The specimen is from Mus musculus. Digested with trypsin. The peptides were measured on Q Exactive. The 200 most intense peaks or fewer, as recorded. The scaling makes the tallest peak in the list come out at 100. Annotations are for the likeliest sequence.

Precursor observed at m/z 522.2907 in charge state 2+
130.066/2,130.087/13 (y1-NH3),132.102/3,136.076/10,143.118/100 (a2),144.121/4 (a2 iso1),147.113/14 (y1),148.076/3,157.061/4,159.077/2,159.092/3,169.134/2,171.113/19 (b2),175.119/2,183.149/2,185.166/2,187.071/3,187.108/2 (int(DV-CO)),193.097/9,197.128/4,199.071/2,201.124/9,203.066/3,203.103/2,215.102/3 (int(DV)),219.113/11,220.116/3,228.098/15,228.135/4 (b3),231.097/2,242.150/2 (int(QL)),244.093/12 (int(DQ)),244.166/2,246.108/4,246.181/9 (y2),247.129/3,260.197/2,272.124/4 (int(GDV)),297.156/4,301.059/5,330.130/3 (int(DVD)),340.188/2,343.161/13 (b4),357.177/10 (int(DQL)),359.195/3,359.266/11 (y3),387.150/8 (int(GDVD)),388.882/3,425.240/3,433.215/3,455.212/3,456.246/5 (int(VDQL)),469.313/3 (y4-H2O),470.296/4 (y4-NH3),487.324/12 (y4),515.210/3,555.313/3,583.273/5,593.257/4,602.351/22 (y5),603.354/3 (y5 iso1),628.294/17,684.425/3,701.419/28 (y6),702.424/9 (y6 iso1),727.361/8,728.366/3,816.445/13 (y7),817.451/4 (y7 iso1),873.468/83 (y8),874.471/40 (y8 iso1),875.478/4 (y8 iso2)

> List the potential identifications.
GLGDVDQLVK (confident, 99%)

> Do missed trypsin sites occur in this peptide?
No missed sites.

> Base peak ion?
Peak m/z 143.118 -> a2: the first 2 residues (GL), charge 1+, minus CO.

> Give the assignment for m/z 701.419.
At m/z 701.419: y6, corresponding to the last 6 residues (VDQLVK), charge 1+.

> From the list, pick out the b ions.
b2, b3 and b4.